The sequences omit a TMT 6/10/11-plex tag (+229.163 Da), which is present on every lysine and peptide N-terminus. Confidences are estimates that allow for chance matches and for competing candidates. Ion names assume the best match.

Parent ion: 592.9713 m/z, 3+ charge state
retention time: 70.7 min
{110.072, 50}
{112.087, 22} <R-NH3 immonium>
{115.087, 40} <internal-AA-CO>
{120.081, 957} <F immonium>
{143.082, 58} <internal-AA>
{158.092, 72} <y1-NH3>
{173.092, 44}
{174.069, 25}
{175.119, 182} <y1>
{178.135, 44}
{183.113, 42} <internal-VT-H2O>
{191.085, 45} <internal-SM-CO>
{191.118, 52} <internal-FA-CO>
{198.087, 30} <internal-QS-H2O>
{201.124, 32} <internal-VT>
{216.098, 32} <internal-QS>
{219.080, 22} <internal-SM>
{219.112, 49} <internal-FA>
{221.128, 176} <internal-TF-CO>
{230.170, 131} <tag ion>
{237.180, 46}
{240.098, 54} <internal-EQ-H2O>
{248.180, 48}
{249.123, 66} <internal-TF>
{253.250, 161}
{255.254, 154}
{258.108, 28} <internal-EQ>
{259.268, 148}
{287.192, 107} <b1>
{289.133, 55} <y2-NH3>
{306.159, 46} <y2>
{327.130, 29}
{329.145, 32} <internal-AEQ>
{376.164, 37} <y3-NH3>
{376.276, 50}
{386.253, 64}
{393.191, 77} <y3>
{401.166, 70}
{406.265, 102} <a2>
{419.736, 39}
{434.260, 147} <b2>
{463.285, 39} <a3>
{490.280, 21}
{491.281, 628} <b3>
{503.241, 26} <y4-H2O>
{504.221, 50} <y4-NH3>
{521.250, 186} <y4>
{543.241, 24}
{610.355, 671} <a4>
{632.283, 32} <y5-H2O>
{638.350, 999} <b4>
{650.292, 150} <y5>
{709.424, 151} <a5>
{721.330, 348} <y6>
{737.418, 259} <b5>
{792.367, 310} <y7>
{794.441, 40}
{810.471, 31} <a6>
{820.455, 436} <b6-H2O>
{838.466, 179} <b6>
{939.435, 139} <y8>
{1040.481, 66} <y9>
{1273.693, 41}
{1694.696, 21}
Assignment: GFGFVTFAAEQSMR
Assignment confidence: 0.99
Other possibilities: nothing close
Chemical formula: C78[13C]4H122N19[15N]O22S; Mass error: +3.0 ppm; Explained intensity: 87%; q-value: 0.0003; From protein: RRM domain-containing protein (KIW84_074271, A0A9D4VTL5); Taxon: Pisum sativum

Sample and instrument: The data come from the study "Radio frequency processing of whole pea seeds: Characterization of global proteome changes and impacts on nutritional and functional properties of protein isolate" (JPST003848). In terms of species, the sample is from Lathyrus oleraceus subsp. oleraceus. Protease: trypsin. Spectra were acquired on Q Exactive.